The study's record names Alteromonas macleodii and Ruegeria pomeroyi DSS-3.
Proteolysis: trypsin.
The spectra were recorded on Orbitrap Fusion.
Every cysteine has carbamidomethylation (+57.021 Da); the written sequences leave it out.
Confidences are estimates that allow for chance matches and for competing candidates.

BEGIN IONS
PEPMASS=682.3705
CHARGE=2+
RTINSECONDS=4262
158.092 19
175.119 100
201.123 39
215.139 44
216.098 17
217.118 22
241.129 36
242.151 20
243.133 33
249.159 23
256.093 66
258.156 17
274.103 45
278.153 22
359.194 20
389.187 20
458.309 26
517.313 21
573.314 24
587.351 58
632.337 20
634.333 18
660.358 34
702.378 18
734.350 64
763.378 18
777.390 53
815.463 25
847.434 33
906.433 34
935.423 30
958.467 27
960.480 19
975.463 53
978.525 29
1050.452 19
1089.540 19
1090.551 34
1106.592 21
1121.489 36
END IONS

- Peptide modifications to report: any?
  Modifications to report: none.

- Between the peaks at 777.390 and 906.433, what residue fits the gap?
  The gap equals 129.043 and corresponds to glutamate (E), which has a residue mass of 129.043.

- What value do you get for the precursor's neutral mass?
  1362.726 Da, calculated as (m/z − 1.00728) × 2.

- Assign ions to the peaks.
  175.119 y_1 +R; 458.309 y_4 +LAV; 587.351 y_5 +E; 702.378 y_6 +D; 815.463 y_7 +L; 978.525 y_8 +Y; 1106.592 y_9 +Q; 258.156 b_2 +TR; 777.390 b_6; 906.433 b_7 +E; 1090.551 b_9 +LA; 158.092 y_1-NH3; 241.129 b_2-NH3

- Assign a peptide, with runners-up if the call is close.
  TRQYLDELAVR
Confidence in the match: 0.99